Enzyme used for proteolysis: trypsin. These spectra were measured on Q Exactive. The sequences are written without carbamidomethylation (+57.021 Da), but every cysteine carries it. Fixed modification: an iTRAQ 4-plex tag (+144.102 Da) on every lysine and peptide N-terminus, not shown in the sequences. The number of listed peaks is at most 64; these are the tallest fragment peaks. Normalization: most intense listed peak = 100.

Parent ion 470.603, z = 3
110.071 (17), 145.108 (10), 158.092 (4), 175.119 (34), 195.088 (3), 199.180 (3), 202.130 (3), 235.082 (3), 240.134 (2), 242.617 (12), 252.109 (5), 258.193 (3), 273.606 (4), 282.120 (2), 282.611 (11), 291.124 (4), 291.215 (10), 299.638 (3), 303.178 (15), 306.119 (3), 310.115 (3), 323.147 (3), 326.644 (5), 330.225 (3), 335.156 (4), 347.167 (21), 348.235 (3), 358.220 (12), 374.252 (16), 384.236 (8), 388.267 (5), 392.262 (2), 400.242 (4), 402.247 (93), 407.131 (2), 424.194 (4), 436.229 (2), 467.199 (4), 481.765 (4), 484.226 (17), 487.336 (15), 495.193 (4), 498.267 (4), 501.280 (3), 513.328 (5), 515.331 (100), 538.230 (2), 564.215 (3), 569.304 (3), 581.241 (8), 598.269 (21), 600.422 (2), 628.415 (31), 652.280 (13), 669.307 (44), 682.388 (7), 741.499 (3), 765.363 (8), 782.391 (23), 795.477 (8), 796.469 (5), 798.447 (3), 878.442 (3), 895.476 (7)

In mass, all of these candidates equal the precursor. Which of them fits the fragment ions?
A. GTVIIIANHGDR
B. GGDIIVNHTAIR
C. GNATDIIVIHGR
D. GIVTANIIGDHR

A

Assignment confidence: 99%
Fragment annotation: Imm-H = 110.071 | tag ion = 145.108 | y1-NH3 = 158.092 | y1 = 175.119 | int. HG = 195.088 | b1 = 202.130 | y4(2+) = 242.617 | int. NH = 252.109 | y5-NH3(2+) = 291.124 | y5(2+) = 299.638 | b2 = 303.178 | int. HGD = 310.115 | int. ANH = 323.147 | y6-NH3(2+) = 326.644 | y6(2+) = 335.156 | y3 = 347.167 | a3 = 374.252 | b3-H2O = 384.236 | b3 = 402.247 | int. IANH = 436.229 | y4-NH3 = 467.199 | y4 = 484.226 | a4 = 487.336 | b4 = 515.331 | y5-NH3 = 581.241 | y5 = 598.269 | a5 = 600.422 | b5 = 628.415 | y6-NH3 = 652.280 | y6 = 669.307 | b6 = 741.499 | y7-NH3 = 765.363 | y7 = 782.391 | y8-NH3 = 878.442 | y8 = 895.476